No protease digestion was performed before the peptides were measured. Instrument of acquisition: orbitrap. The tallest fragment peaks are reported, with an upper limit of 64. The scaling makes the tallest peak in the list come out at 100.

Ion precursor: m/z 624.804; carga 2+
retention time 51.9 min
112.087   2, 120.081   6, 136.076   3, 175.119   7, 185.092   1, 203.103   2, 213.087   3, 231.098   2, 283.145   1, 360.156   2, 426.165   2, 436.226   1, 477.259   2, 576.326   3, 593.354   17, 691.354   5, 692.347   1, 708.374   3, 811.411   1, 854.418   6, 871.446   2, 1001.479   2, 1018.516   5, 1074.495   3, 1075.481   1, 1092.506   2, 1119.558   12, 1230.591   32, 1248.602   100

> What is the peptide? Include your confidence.
ETFYDVYRR
Match confidence: 0.99
Lower-ranked matches: none

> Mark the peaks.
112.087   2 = immonium R-17, 120.081   6 = immonium F, 136.076   3 = immonium Y, 175.119   7 = y1, 185.092   1 = n/a, 203.103   2 = a2, 213.087   3 = b2-18, 231.098   2 = b2, 283.145   1 = n/a, 360.156   2 = b3-18, 426.165   2 = int. FYD, 436.226   1 = y6^2, 477.259   2 = y3-17, 576.326   3 = y4-17, 593.354   17 = y4, 691.354   5 = y5-17, 692.347   1 = n/a, 708.374   3 = y5, 811.411   1 = n/a, 854.418   6 = y6-17, 871.446   2 = y6, 1001.479   2 = y7-17, 1018.516   5 = y7, 1074.495   3 = b8, 1075.481   1 = n/a, 1092.506   2 = n/a, 1119.558   12 = y8, 1230.591   32 = n/a, 1248.602   100 = precursor